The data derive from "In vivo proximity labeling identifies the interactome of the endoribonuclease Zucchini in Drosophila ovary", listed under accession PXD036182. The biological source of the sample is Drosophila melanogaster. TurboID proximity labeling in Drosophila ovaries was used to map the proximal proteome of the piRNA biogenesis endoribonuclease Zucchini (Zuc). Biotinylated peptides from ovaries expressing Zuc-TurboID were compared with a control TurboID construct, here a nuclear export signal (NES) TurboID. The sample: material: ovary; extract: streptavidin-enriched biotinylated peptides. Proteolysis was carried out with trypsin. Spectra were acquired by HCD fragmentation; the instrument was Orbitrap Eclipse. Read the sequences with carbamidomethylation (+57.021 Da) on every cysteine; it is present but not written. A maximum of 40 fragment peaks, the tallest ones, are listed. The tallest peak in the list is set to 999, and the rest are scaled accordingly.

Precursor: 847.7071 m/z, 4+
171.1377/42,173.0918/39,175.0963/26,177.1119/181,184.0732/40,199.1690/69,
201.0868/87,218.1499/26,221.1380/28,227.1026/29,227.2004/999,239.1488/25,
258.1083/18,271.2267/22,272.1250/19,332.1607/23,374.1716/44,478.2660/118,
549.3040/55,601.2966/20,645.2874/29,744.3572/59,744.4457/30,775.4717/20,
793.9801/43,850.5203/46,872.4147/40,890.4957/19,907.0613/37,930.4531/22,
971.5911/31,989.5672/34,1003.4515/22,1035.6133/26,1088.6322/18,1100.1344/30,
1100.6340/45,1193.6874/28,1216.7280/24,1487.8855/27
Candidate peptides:
#1 AEAPEFVQMSVEQEILVTGIKVVDLLAPYAK	99%
Modifications: none; Molecular formula: C155H251N35O47S; Calculated mass: 3386.8047 Da; Mass error: -1.6 ppm; Matched intensity: 40%; Bonds covered: 21 of 30; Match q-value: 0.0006; Organism: Drosophila melanogaster; Stretches of unproven order: A1-E2, P4-F6, S10-V11, T18-I20, P28-Y29, A30-K31
What each peak is:
a2	173.0918
b2	201.0868
y2	218.1499
b3	272.1250
APY internal	332.1607
PEF internal	374.1716
y4	478.2660
y5	549.3040
PEFVQ internal	601.2966
b6	645.2874
b7	744.3572
y14 2+	744.4457
y7	775.4717
y15 2+	793.9801
y16 2+	850.5203
b8	872.4147
y8	890.4957
y17 2+	907.0613
y18 2+	971.5911
y9	989.5672
b9	1003.4515
y19 2+	1035.6133
y10	1088.6322
y20 2+	1100.1344
y20 2+ iso1	1100.6340
y11	1216.7280
y14	1487.8855